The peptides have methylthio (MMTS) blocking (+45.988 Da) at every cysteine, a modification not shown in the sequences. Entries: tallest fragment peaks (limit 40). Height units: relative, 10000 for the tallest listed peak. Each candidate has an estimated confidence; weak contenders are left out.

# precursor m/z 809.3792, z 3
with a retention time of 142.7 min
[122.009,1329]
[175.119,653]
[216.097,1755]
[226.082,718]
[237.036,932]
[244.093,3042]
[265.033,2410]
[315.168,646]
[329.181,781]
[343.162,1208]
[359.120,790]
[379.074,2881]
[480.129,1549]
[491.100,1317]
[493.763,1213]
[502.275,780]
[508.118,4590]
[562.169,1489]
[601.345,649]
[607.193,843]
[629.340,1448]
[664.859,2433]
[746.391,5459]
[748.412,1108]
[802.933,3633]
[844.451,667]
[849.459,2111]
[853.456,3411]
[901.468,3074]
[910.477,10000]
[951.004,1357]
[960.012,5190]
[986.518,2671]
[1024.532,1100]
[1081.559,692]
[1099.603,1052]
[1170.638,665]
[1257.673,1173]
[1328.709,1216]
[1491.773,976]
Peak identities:
y1 +R: 175.119
y4 +NNV: 502.275
y5 +V: 601.345
y6 +F: 748.412
y7 +T: 849.459
y8 +H: 986.518
y8++: 493.763
y9 +L: 1099.603
y10 +A: 1170.638
y11 +S: 1257.673
y11++: 629.340
y12 +A: 1328.709
y12++: 664.859
y13 +Y: 1491.773
y13++: 746.391
y14++ +L: 802.933
y15++ +T: 853.456
y16++ +N: 910.477
y17++ +V: 960.012
y18++ +E: 1024.532
y19++ +N: 1081.559
b2 +CD: 265.033
b3 +N: 379.074
b4 +E: 508.118
y15-H2O++: 844.451
y16-H2O++: 901.468
y17-H2O++: 951.004
a1: 122.009
a2: 237.036
int(NT): 216.097
int(NE-H2O): 226.082
int(NE): 244.093
int(VNT): 315.168
int(NTL): 329.181
int(NEV): 343.162
int(DNE): 359.120
Top hit: CDNEVNTLYASALHTFVNNVR (99%)
Mods: only the fixed ones | Precursor error: +0.1 ppm | Explained intensity: 93% | Protein match: FAD_binding_3 domain-containing protein (HPBE_LOCUS4732, A0A183FED7) | Species: Heligmosomoides polygyrus | Observed mass: 2425.116 Da

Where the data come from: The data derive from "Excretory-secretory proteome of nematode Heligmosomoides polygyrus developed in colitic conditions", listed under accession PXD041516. Taxonomy: Heligmosomoides polygyrus bakeri. Recorded for this sample: material: excretory-secretory products; time: L4 stage (6 days post infection). Digestion of the proteins employed trypsin. The spectra were recorded on LTQ Orbitrap Elite.